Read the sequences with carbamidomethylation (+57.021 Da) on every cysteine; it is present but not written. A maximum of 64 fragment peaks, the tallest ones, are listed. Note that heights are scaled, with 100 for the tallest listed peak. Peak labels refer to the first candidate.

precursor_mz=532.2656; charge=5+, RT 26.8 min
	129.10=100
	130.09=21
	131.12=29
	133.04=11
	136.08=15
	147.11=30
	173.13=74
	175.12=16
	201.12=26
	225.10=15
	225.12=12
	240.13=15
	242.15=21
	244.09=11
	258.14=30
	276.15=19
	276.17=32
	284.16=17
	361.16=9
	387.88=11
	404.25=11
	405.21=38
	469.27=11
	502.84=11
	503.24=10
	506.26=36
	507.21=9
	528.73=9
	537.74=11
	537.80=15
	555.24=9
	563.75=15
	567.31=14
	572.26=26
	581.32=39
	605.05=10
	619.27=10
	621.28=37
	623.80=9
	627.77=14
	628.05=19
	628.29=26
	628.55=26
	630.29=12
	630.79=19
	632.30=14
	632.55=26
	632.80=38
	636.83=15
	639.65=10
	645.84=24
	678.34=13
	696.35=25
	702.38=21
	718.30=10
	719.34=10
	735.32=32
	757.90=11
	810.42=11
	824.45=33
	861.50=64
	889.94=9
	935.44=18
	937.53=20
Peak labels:
129.10 y1-H2O
130.09 y1-NH3
133.04 Imm-C(cam)
136.08 Imm-Y
147.11 y1
225.12 b2-NH3
242.15 b2
258.14 y2-H2O
276.15 y2
284.16 y4++
387.88 y9+++
404.25 y3
469.27 y7++
537.80 y8++
563.75 b9++
567.31 y4
581.32 y9++
627.77 b10++
636.83 y10-H2O++
645.84 y10++
678.34 y5-H2O
696.35 y5
702.38 y11++
757.90 y12-NH3++
824.45 y6
889.94 y14++
937.53 y7
Putative peptide: LQDKQEHCSQLESHLKEYKEK
Confidence: 99%
PTMs: only the fixed ones
Calculated monoisotopic mass: 2656.2915 Da
Backbone bonds with an ion: 14 of 20
Source protein: Early endosome antigen 1 (EEA1, Q15075)
Residues: 697-717
Protein's organism: Homo sapiens
Measured neutral mass: 2656.292 Da
Residues whose order the peaks leave open: L1-Q2, D3-H7, C8-S9

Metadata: The sample was prepared from Homo sapiens. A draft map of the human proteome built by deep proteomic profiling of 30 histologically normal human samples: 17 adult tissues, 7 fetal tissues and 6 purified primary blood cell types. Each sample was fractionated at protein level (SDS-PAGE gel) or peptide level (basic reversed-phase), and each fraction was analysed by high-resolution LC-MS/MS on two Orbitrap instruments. Recorded for this sample: clinical group: histologically normal; time: fetal; material: heart; extract: basic reversed-phase peptide fractionation; method: basic reversed-phase fractionation, LTQ Orbitrap Elite; fraction: 29. Cleavage enzyme: trypsin. Fragmentation by HCD.